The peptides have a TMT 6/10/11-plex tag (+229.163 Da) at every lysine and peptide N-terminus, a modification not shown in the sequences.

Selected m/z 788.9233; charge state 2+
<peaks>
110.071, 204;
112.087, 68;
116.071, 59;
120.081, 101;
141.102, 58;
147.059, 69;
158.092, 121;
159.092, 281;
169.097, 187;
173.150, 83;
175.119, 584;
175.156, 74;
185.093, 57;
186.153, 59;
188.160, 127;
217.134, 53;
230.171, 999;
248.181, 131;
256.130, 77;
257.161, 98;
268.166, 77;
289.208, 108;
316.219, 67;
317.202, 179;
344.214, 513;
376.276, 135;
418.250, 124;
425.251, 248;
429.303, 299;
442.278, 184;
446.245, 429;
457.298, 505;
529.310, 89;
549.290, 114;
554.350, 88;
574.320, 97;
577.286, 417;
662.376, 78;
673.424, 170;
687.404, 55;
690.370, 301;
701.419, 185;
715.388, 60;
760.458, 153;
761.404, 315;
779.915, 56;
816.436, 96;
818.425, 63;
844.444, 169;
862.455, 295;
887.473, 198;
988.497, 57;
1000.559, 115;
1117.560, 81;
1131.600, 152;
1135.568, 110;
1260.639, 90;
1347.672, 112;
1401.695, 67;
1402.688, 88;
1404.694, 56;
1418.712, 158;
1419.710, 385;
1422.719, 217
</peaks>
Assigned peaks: imm(R-NH3) at 112.087; int PA-CO at 141.102; y1-NH3 at 158.092; imm(W) at 159.092; int PA at 169.097; y1 at 175.119; int SP at 185.093; tag ion at 230.171; int SPA at 256.130; y2-NH3 at 257.161; int PAV at 268.166; a1 at 289.208; b1 at 317.202; a2 at 418.250; y4-NH3 at 425.251; y4 at 442.278; b2 at 446.245; y5 at 529.310; a3 at 549.290; b3 at 577.286; a4 at 662.376; b4 at 690.370; y6 at 715.388; b5 at 761.404; precursor-H2O^2+ at 779.915; y7 at 816.436; b6-H2O at 844.444; b6 at 862.455; y8 at 887.473; y9 at 1000.559; b8-H2O at 1117.560; y10 at 1131.600; b8 at 1135.568; y11 at 1260.639
First choice: SEMIATWSPAVR - confident, 99%
Monoisotopic mass: 1575.8282 Da
Precursor mass error: +2.4 ppm
Intensity explained: 60%
Backbone bonds with an ion: 9 of 11
Protein match: PAX-interacting protein 1 (PAXIP1, Q6ZW49)
Species: Homo sapiens
Order not fixed by the main ion series: P9-V11

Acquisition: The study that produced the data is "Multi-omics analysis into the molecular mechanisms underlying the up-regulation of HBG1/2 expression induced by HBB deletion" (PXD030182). Sample from Homo sapiens. Recorded for this sample: strain: HUDEP2; material: cells; mixed conditions: wild type and HBB knockout. The digesting enzyme was trypsin. Peptides were fragmented with HCD and the spectra were recorded on LTQ Orbitrap.